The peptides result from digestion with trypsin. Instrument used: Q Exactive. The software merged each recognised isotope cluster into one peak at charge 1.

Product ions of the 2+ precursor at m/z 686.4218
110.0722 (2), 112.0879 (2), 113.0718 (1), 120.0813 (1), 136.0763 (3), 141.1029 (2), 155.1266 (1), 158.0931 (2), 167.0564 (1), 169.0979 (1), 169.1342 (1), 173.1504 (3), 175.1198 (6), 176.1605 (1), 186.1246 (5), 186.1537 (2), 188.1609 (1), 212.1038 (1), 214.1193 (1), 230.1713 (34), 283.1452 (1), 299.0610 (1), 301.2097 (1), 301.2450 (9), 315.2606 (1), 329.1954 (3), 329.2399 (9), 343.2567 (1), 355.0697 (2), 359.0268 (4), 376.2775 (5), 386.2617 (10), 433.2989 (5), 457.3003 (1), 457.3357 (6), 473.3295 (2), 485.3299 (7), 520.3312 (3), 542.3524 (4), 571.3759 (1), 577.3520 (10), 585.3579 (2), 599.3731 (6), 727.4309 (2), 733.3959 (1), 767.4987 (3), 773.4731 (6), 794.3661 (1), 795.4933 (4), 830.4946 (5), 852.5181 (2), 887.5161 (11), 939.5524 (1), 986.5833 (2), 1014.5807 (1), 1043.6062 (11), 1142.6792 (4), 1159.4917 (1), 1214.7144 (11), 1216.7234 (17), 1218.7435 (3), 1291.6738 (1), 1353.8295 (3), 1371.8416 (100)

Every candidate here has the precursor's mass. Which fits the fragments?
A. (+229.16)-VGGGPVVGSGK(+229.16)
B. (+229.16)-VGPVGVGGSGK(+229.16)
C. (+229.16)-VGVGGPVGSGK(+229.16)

Answer: C
Matched ions (b and y): 11 for A, 11 for B and 17 for C.

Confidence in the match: near certain
Ions assigned: internal-GGP = 212.1038, internal-GVG = 214.1193, cleaved tag = 230.1713, a1 = 301.2450, b1 = 329.2399, y1 = 376.2775, b2 = 386.2617, y2 = 433.2989, a3 = 457.3357, b3 = 485.3299, y3 = 520.3312, b4 = 542.3524, a5 = 571.3759, y4 = 577.3520, b5 = 599.3731, a7 = 767.4987, y6 = 773.4731, b7 = 795.4933, y7 = 830.4946, b8 = 852.5181, y8 = 887.5161, b9 = 939.5524, y9 = 986.5833, y10 = 1043.6062, precursor = 1371.8416